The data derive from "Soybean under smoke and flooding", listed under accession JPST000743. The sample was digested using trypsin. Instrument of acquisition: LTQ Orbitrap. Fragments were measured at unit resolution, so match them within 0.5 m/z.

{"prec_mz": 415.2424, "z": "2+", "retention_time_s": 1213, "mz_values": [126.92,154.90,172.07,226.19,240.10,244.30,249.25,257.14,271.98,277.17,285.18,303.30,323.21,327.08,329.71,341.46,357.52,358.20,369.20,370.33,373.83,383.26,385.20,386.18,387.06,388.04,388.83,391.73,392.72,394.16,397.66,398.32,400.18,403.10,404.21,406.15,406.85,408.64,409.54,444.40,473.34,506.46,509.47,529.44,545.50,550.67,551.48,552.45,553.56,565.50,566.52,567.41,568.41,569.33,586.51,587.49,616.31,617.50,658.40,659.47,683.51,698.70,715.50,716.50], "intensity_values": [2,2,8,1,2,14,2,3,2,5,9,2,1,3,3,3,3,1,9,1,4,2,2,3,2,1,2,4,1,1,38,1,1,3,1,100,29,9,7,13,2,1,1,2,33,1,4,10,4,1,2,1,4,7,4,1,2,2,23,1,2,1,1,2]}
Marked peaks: 244.30 = y_2 | 444.40 = y_4 | 545.50 = y_5 | 658.40 = y_6 | 172.07 = b_2 | 285.18 = b_3 | 386.18 = b_4 | 586.51 = b_6 | 369.20 = b_4-NH3 | 568.41 = b_6-H2O | 569.33 = b_6-NH3 | 257.14 = a_3 | 406.15 = prec-H2O^2+ | 370.33 = b_4-NH3 M+1 | 587.49 = b_6 M+1 | 659.47 = y_6 M+1
Candidate sequences:
1) GNLTSLPK, probability 0.90
Formula: C36H64N10O12
Mass error: -0.3 ppm
Share of listed intensity explained: 56%
Bond coverage: 4 of 7